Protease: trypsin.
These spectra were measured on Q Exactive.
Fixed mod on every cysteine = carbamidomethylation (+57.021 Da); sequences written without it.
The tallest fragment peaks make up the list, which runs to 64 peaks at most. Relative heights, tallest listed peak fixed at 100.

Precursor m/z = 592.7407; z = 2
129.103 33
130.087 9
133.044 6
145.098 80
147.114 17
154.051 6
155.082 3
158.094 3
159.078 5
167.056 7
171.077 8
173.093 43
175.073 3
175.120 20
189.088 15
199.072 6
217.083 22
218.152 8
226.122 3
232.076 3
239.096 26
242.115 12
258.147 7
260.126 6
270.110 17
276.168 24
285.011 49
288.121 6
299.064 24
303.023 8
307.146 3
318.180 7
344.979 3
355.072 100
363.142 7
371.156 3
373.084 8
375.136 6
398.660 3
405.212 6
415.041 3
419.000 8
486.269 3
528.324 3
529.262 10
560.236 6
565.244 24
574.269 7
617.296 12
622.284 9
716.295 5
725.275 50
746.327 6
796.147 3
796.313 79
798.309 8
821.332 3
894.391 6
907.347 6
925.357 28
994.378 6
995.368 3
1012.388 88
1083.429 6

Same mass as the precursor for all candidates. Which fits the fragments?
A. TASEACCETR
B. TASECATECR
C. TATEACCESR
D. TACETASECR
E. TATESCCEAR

A, TASEACCETR. Tally of matched b and y ions: 13 for A, 9 for B, 4 for C, 4 for D and 4 for E.

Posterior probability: 0.99
Peak identities: y8 at 1012.39; a2 at 145.10; y6 at 796.31; y5 at 725.28; b2 at 173.09; y7 at 925.36; y2 at 276.17; y4 at 565.24; internal SE at 217.08; y1 at 175.12; internal ASE-H2O at 270.11; internal SE-CO at 189.09; b3-H2O at 242.12; y5++ at 363.14; y7-H2O at 907.35; imm. C(cam) at 133.04; internal SE-H2O at 199.07; b3 at 260.13; y8-H2O at 994.38; y9 at 1083.43; internal ASE at 288.12; y3 at 405.21; internal AS at 159.08; b4-H2O at 371.16; internal AC at 232.08; y1-NH3 at 158.09; y8-NH3 at 995.37; b2-H2O at 155.08; y6++ at 398.66